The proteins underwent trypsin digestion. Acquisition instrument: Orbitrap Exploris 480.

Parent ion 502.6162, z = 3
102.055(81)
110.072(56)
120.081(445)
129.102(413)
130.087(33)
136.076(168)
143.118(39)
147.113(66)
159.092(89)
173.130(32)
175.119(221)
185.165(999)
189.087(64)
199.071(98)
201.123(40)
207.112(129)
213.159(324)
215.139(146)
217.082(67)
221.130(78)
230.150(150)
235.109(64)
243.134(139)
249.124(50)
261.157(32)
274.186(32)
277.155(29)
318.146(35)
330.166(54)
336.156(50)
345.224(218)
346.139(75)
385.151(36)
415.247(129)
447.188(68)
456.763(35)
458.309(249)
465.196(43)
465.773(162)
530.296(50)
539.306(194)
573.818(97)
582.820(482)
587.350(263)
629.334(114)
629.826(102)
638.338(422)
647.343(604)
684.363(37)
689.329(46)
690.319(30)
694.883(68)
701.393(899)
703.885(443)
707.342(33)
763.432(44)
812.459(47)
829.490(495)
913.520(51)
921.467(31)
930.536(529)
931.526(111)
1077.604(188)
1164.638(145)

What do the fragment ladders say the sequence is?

Precursor neutral mass is 1504.827 Da (m/z 502.6162, charge state 3+).

We read the y series from the C-terminus, starting from water plus a proton (19.018):
y1 175.119: +156.101 = R
y3 345.224: +170.105 = a gap that may be A + V, or G + L/I (this step gives no order)
y4 458.309: +113.085 = L/I
y5 587.350: +129.041 = E
y6 701.393: +114.043 = N
y7 829.490: +128.097 = K
y8 930.536: +101.046 = T
y9 1077.604: +147.068 = F
y10 1164.638: +87.034 = S
From the final y ion to the full peptide (MH+): 341.20 = a gap of unknown composition

Partial sequence: (341.20 Da)SFTKNEL(170.105 Da)R. L stands for leucine or isoleucine, which have the same mass.

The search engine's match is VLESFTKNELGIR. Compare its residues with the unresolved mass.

341.20: VLE, 341.195 by calculation
170.105: GI, 170.106 by calculation
Total: 1504.825 Da calculated, 1504.827 Da from the precursor.

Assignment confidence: secure, 99%
Assignments:
m/z 185.165: a2
m/z 701.393: y6
m/z 647.343: y11²⁺
m/z 930.536: y8
m/z 829.490: y7
m/z 582.820: y10²⁺
m/z 120.081: imm F
m/z 703.885: y12²⁺
m/z 638.338: y11-H2O²⁺
m/z 213.159: b2
m/z 587.350: y5
m/z 458.309: y4
m/z 175.119: y1
m/z 345.224: y3
m/z 539.306: y9²⁺
m/z 1077.604: y9
m/z 465.773: y8²⁺
m/z 230.150: internal TK
m/z 215.139: internal LE-CO
m/z 1164.638: y10
m/z 243.134: internal LE
m/z 207.112: internal SF-CO
m/z 415.247: y7²⁺
m/z 199.071: internal ES-H2O
m/z 573.818: y10-H2O²⁺
m/z 102.055: imm E
m/z 221.130: internal FT-CO
m/z 694.883: y12-H2O²⁺
m/z 217.082: internal ES
m/z 235.109: internal SF
m/z 189.087: internal ES-CO
m/z 330.166: internal LES
m/z 530.296: y9-H2O²⁺
m/z 336.156: internal SFT
m/z 249.124: internal FT
m/z 812.459: y7-NH3
m/z 465.196: internal ESFT
m/z 684.363: y6-NH3
m/z 318.146: internal SFT-H2O
m/z 456.763: y8-H2O²⁺